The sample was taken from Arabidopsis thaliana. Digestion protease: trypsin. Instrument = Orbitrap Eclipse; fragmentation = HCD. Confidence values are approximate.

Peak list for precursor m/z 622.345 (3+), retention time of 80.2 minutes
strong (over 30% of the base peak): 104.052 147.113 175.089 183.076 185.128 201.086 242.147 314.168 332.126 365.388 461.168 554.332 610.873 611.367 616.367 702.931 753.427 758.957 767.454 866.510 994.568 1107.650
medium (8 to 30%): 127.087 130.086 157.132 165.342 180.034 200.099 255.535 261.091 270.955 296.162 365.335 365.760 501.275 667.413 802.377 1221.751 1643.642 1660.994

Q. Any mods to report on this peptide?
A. Yes. Modification list: acetylation on the N-terminus.

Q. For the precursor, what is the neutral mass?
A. Mass (neutral) 1864.013 Da, computed as (m/z − 1.00728) × 3.

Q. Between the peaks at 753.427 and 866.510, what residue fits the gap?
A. Difference 113.083, in line with leucine or isoleucine (L/I) (residue mass 113.084).

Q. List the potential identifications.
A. [Acetyl]-SAMEALILQLHEIGAVK (99%)

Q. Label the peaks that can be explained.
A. Imm-M (104.052), y1-NH3 (130.086), y1 (147.113), internal-AL-CO (157.132), b2-H2O (183.076), internal-AL (185.128), b2 (201.086), internal-LQ (242.147), internal-ME (261.091), internal-EAL-H2O (296.162), internal-EAL (314.168), b3 (332.126), b4 (461.168), y10²⁺ (554.332), y11²⁺ (610.873), y6 (616.367), y12²⁺ (667.413), y13²⁺ (702.931), y7 (753.427), y14²⁺ (767.454), y8 (866.510), y9 (994.568), y10 (1107.650)

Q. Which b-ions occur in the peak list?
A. b2, b3 and b4.

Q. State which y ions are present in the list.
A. y1, y6, y7, y8, y9, y10, y11, y12, y13 and y14.

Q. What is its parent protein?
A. Uridine 5'-monophosphate synthase (PYRE-F, Q42586), residues 2 to 18 (shared; other genes: 2).

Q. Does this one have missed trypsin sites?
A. Count: 0.